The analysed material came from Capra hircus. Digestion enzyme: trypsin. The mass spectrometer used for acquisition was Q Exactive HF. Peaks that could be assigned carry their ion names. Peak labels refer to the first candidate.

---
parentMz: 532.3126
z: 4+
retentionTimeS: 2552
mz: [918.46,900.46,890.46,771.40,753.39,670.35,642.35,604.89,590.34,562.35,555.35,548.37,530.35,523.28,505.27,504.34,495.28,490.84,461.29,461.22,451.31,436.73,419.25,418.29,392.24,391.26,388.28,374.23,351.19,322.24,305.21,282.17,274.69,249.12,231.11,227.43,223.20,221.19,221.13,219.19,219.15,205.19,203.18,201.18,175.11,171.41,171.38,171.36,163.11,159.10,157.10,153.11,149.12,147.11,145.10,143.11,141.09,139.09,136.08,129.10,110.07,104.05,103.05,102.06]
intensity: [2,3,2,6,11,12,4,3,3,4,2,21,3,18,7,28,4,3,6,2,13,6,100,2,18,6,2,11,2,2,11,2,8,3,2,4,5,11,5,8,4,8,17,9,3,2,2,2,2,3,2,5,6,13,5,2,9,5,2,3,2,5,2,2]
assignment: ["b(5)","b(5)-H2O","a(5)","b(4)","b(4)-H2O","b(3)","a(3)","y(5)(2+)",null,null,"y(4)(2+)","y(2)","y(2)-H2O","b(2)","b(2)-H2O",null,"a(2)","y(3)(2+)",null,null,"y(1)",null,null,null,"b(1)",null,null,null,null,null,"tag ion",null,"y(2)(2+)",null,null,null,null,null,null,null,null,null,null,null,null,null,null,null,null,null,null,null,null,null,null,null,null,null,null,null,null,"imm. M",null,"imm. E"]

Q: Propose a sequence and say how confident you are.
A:
1. [iTRAQ8plex]-SMFTFVEK[iTRAQ8plex]PK[iTRAQ8plex] - 0.99

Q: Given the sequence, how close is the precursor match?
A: The error is -7.5 ppm, given a calculated m/z of 532.3166.

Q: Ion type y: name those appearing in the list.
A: y1, y2, y3, y4 and y5.

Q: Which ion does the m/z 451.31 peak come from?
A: The peak at m/z 451.31 belongs to y(1), i.e. the last residue (K), charge 1+.